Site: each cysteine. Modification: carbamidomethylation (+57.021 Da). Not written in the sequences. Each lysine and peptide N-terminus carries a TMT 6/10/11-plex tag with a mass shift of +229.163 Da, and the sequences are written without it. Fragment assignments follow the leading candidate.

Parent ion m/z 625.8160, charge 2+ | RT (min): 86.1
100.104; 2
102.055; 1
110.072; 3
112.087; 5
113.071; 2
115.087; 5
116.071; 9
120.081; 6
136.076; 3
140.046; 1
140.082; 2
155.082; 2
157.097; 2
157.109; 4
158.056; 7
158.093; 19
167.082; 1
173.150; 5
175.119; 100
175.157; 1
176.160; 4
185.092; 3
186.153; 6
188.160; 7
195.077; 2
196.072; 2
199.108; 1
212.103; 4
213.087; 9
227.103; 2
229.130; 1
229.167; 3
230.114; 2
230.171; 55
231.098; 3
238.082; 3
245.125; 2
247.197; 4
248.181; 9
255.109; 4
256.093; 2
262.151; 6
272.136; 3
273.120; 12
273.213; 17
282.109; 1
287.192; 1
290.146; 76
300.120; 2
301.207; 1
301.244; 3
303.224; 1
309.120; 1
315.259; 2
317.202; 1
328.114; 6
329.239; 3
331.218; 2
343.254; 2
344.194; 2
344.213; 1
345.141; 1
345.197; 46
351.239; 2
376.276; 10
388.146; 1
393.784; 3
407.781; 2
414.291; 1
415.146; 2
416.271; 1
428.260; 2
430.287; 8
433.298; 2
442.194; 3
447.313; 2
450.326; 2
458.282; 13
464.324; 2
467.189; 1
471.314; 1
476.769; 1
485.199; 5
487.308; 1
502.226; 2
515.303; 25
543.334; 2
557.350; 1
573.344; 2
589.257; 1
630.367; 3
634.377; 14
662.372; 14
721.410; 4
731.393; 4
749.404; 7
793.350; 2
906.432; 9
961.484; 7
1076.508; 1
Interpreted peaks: imm(R-NH3) at 112.087, imm(F) at 120.081, SP-CO internal at 157.097, y1-H2O at 157.109, y1-NH3 at 158.093, SP-H2O internal at 167.082, y1 at 175.119, SP internal at 185.092, PD internal at 213.087, cleaved tag at 230.171, y2-H2O at 272.136, y2-NH3 at 273.120, SPD-H2O internal at 282.109, y2 at 290.146, SPD internal at 300.120, a1 at 317.202, PDD internal at 328.114, b1 at 345.197, y3-NH3 at 388.146, SPDD internal at 415.146, a2 at 430.287, b2 at 458.282, y4-NH3 at 485.199, a3 at 487.308, y4 at 502.226, b3 at 515.303, y5 at 589.257, a4 at 634.377, b4 at 662.372, a5 at 721.410, b5-H2O at 731.393, b5 at 749.404, y7 at 793.350, y8 at 906.432, b7 at 961.484, b8 at 1076.508
Ranking:
* DLGFSPDDR [99%]
Modifications: only the fixed ones
Precursor error: +2.6 ppm
Backbone bonds with an ion: 7 of 8
Measured neutral mass: 1249.617 Da
Order not shown by the fragments: P6-D7

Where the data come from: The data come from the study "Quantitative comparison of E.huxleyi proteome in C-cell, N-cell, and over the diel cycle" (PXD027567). In terms of species, the sample is from Emiliania huxleyi. The digest was prepared with trypsin. MS/MS on Q Exactive HF, fragmentation by HCD.